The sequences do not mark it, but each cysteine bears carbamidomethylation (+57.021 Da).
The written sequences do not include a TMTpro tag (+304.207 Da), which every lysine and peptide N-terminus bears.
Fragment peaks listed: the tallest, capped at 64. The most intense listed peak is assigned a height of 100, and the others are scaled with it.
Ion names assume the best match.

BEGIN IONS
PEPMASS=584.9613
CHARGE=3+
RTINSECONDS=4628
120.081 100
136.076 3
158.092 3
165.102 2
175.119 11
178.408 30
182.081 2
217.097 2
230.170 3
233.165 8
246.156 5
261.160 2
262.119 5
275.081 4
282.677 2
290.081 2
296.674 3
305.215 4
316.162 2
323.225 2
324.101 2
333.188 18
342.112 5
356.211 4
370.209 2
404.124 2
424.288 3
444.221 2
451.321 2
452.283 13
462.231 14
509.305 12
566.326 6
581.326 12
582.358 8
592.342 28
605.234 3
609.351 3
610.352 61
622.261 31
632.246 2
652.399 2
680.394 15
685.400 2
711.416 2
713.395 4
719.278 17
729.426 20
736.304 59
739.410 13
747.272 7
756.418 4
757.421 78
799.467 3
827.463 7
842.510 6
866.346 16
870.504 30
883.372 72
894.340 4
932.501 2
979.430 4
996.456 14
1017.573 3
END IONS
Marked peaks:
* 120.081 = immonium F
* 757.421 = b4
* 883.372 = y7
* 610.352 = b3
* 736.304 = y6
* 622.261 = y5
* 870.504 = b5
* 592.342 = b3-H2O
* 729.426 = a4
* 333.188 = y3
* 719.278 = y6-NH3
* 866.346 = y7-NH3
* 996.456 = y8
* 462.231 = y4
* 452.283 = b1
* 739.410 = b4-H2O
* 509.305 = b2
* 175.119 = y1
* 582.358 = a3
* 233.165 = internal FL-CO
* 842.510 = a5
* 262.119 = internal FN
* 246.156 = y2
* 979.430 = y8-NH3
* 305.215 = cleaved tag
* 275.081 = internal NC
* 605.234 = y5-NH3
* 424.288 = a1
* 1017.573 = b6
* 158.092 = y1-NH3
* 290.081 = internal CE
* 444.221 = y4-H2O
* 316.162 = y3-NH3
* 261.160 = internal FL
* 404.124 = internal NCE
Candidate: FGTFLFNCESAR (0.99)
Mods: only the fixed ones | Monoisotopic mass: 1751.8626 Da | Matched intensity: 83% | Bonds covered: 11 of 11 | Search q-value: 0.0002 | Source protein: Myotubularin (MTM1, Q13496) | Species: Homo sapiens | Neutral mass: 1751.862 Da | Order taken from the database: none

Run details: The sample material stems from Homo sapiens. The sample: strain: HCT116; material: cell lysate; extract: soluble fraction after 48-58 °C heat gradient; multiplexed treatments: water control, O-acetyl-ADP-ribose, ADP-ribose, nicotinamide, NAD, AMP (1 mM each). The protease here was trypsin. Instrument = Orbitrap Fusion Lumos; fragmentation = HCD.